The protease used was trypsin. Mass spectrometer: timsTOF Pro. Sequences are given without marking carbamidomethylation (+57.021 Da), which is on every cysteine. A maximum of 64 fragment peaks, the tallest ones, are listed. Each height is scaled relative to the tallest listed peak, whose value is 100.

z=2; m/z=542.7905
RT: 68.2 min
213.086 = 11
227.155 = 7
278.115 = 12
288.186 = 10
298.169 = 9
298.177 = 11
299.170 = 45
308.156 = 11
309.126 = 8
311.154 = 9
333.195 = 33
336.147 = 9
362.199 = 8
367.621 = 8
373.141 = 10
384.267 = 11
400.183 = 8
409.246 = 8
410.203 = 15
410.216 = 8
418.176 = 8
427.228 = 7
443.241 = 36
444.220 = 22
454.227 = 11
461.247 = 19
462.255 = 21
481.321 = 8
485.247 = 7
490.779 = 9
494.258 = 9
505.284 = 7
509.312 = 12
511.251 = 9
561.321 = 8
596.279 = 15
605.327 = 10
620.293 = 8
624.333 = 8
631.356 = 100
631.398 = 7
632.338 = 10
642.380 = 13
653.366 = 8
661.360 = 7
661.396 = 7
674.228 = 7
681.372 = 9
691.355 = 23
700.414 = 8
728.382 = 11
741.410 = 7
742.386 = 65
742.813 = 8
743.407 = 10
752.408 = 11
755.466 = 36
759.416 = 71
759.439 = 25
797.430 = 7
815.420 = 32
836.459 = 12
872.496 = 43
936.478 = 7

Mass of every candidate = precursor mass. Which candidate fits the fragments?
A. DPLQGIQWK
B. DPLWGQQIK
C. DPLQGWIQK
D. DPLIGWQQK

Selected: A, DPLQGIQWK. b and y ions matched to peaks: 9 for A, 3 for B, 6 for C and 3 for D.

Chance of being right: 0.99
Identified fragments: 213.086 -> b2, 298.177 -> a3, 299.170 -> int(LQG), 308.156 -> b3-18, 333.195 -> y2, 427.228 -> int(QGIQ), 443.241 -> y3-18, 444.220 -> y3-17, 454.227 -> b4, 461.247 -> y3, 485.247 -> int(GIQW), 511.251 -> b5, 624.333 -> b6, 631.356 -> y5, 742.386 -> y6-17, 759.416 -> y6, 872.496 -> y7